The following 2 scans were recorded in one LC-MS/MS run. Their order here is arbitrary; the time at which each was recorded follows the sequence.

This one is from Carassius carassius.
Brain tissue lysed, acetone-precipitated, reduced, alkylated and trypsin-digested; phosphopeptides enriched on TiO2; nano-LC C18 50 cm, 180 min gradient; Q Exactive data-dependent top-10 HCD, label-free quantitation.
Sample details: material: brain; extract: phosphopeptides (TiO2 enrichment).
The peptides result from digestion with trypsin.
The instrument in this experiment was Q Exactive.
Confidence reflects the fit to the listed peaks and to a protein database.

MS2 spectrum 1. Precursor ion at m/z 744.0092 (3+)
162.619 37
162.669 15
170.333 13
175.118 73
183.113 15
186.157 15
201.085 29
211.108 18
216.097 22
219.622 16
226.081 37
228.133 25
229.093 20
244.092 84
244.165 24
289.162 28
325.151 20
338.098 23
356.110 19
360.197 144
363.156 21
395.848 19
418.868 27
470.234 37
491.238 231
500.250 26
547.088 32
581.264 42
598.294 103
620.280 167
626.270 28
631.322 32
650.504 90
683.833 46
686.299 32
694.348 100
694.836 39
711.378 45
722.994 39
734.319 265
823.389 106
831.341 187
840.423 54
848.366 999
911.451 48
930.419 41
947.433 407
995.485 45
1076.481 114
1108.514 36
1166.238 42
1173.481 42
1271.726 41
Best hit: LNNQQLEAENEVNNEMANR (near certain, 99%)
Labelled peaks: 175.118 y1, 289.162 y2, 360.197 y3, 491.238 y4, 620.280 y5, 734.319 y6, 848.366 y7, 947.433 y8, 1076.481 y9, 228.133 b2, 470.234 b4, 598.294 b5, 711.378 b6, 840.423 b7, 911.451 b8, 831.341 y7-NH3, 930.419 y8-NH3, 1173.481 y10-NH3, 211.108 b2-NH3, 325.151 b3-NH3, 581.264 b5-NH3, 694.348 b6-NH3, 823.389 b7-NH3, 201.085 internal-EA, 216.097 internal-EN-CO, 226.081 internal-EN-H2O, 229.093 internal-NN, 244.092 internal-EN
Retention time: 66.1 min

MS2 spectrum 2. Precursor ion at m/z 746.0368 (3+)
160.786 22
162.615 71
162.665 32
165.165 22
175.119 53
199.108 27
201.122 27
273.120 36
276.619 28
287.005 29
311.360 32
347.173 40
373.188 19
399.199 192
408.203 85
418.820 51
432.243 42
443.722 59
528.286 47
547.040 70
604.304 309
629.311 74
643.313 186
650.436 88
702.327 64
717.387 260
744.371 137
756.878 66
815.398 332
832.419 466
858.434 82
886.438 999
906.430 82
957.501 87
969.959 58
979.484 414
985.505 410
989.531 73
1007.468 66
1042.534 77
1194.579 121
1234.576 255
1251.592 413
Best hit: RGTGGVDTAAVGNTFDISNLDR (near certain, 99%)
Labelled peaks: 175.119 y1, 604.304 y5, 717.387 y6, 832.419 y7, 979.484 y8, 1194.579 y10, 1251.592 y11, 528.286 b6, 643.313 b7, 815.398 b9, 408.203 b9++, 886.438 b10, 443.722 b10++, 985.505 b11, 1042.534 b12, 629.311 b14++, 273.120 y2-NH3, 1234.576 y11-NH3, 399.199 b9-H2O++, 201.122 internal-IS
Retention time: 90.1 min